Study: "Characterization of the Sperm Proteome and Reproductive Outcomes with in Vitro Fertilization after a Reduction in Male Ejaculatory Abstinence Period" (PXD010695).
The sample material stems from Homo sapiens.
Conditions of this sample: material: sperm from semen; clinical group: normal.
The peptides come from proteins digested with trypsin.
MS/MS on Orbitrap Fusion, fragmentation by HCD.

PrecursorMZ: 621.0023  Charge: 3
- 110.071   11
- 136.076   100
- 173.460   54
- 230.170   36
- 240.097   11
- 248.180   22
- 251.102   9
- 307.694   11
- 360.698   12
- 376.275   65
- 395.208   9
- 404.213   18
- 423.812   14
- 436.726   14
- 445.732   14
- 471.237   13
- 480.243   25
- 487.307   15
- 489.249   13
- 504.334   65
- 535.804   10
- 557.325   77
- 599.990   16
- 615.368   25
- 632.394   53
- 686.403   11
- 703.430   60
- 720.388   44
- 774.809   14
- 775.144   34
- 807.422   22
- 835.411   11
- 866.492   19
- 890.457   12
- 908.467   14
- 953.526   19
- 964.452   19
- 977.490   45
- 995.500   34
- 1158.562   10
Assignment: (+229.16)-AAGQYSTSYAQQK(+229.16) (confident)
Molecular formula: C76[13C]8H131N19[15N]2O26
Calculated monoisotopic mass: 1859.9783 Da
Mass error: +3.6 ppm
Neutral mass: 1859.985 Da
Labelled peaks: 136.076 [immonium Y], 230.170 [whole tag], 251.102 [YS internal], 376.275 [y1], 487.307 [y2-17], 504.334 [y2], 557.325 [b4], 615.368 [y3-17], 632.394 [y3], 686.403 [y4-17], 703.430 [y4], 720.388 [b5], 807.422 [b6], 866.492 [y5], 890.457 [b7-18], 908.467 [b7], 953.526 [y6], 977.490 [b8-18], 995.500 [b8], 1158.562 [b9]